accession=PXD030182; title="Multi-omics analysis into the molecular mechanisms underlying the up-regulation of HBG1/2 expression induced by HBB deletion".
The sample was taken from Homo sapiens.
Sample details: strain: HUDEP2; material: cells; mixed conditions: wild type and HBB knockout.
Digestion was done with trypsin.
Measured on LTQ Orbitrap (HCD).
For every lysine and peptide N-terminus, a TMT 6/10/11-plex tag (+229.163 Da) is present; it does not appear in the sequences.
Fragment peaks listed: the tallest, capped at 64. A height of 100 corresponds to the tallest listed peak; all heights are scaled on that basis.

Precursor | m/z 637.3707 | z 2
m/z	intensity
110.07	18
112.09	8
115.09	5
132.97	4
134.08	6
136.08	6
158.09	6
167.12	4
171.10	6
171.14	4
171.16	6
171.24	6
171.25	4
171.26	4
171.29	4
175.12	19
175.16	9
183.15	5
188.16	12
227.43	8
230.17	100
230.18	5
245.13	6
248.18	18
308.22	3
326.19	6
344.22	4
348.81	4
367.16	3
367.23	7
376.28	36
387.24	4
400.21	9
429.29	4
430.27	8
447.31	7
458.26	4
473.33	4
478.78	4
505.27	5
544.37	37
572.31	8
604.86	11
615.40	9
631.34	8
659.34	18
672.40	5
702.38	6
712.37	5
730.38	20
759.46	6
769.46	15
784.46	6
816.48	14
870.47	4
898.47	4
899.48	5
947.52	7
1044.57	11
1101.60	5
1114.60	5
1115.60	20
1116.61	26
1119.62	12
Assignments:
376.28,y1 +K
447.31,y2 +A
544.37,y3 +P
615.40,y4 +A
759.46,y6 +GS
816.48,y7 +G
947.52,y8 +M
458.26,b2 +PM
572.31,b4 +GG
659.34,b5 +S
730.38,b6 +A
898.47,b8 +PA
712.37,b6-H2O
430.27,a2
631.34,a5
870.47,a8
230.17,whole tag
Candidate: PMGGSAPAK
Conf.: 0.99
Modifications: only the fixed ones | Theoretical neutral mass: 1272.7266 Da | Precursor error: +0.2 ppm | Backbone bonds with an ion: 8 of 8 | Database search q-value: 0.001 | Protein's organism: Homo sapiens | Stretches of unproven order: none